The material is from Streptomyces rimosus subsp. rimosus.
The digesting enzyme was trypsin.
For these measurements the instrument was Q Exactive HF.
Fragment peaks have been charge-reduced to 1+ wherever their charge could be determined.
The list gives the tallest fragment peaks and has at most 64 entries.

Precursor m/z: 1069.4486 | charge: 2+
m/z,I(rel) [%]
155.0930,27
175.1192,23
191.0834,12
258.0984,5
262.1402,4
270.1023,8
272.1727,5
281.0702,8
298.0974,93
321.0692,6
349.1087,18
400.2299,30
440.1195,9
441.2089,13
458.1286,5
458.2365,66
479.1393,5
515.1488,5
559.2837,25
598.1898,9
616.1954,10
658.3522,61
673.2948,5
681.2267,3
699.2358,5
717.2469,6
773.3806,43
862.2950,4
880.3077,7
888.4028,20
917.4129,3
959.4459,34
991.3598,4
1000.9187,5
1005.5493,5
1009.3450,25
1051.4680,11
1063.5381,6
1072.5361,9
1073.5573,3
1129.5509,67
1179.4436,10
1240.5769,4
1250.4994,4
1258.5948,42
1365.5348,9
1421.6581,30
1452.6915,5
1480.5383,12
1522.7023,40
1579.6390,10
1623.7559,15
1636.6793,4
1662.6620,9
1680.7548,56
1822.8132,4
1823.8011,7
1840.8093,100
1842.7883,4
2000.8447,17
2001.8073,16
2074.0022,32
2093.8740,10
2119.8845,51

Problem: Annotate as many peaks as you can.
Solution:
y1	175.1192
a2	270.1023
b2	298.0974
internal C[Carbamidomethyl]C[Carbamidomethyl]	321.0692
b3-18	440.1195
y4-17	441.2089
b3	458.1286
y4	458.2365
internal C[Carbamidomethyl]C[Carbamidomethyl]GT	479.1393
b4	515.1488
y5	559.2837
b5-18	598.1898
b5	616.1954
y6	658.3522
b6-18	699.2358
b6	717.2469
y7	773.3806
b7-18	862.2950
b7	880.3077
y8	888.4028
y9	959.4459
y18(2+)	1000.9187
b8	1009.3450
y10	1072.5361
y11	1129.5509
b10	1179.4436
y12-18	1240.5769
b11	1250.4994
y12	1258.5948
b12	1365.5348
y13	1421.6581
b13	1480.5383
y14	1522.7023
y15	1623.7559
b15-18	1662.6620
y16	1680.7548
y17-18	1822.8132
y17-17	1823.8011
y17	1840.8093
y18	2000.8447

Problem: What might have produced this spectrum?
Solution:
  HC[Carbamidomethyl]C[Carbamidomethyl]GTTYEGLADDVTPGER: 99%

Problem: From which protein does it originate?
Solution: Pyruvate kinase (pyk2, A0ABY3Z8J8), residues 103 to 121.

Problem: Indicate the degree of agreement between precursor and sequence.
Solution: Since the calculated m/z is 1069.4493, the error works out to -0.7 ppm.